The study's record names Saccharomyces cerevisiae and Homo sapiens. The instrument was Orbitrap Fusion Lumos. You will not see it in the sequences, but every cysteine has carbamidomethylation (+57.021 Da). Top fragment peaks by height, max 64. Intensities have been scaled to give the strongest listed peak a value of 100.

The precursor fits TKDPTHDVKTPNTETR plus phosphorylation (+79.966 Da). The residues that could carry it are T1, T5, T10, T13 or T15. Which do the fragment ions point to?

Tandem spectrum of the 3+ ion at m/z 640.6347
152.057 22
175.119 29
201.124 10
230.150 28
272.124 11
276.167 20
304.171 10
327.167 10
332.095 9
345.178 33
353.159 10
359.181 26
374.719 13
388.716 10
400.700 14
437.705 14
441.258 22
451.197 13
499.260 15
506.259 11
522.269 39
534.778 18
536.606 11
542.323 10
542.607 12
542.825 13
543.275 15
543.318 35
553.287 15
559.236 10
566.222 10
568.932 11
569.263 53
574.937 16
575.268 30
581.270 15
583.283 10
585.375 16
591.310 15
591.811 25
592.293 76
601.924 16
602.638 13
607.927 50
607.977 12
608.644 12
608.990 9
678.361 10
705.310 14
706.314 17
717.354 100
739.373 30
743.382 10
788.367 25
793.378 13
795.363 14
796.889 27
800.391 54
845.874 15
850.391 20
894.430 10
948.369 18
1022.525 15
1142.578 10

y6 2+ at 359.181, y4 at 506.259 and y6 at 717.354 can be matched with the modification on T10, but not with it on T13. The evidence from b5 at 543.275, b7 at 795.363 and b9 at 1022.525 fits T10 and not T5. T10 fits y2 at 276.167, y6 2+ at 359.181 and y6 at 717.354; the alternative, T15, fails to. It is on T10, making the peptide TKDPTHDVKT[Phospho]PNTETR.

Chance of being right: 99%
Annotated peaks:
y1	175.12
b2	230.15
y2	276.17
b3-H2O	327.17
b3	345.18
y6 2+	359.18
y7-H3PO4 2+	400.70
internal DPTH	451.20
y4	506.26
b5	543.28
b10-H3PO4 2+	553.29
prec-H3PO4 3+	607.98
internal PTHDVK	678.36
y6	717.35
y13-H3PO4 2+	739.37
y13 2+	788.37
b7	795.36
y14-H3PO4 2+	796.89
y7-H3PO4	800.39
y14 2+	845.87
b8	894.43
b9	1022.53
y10-H3PO4	1142.58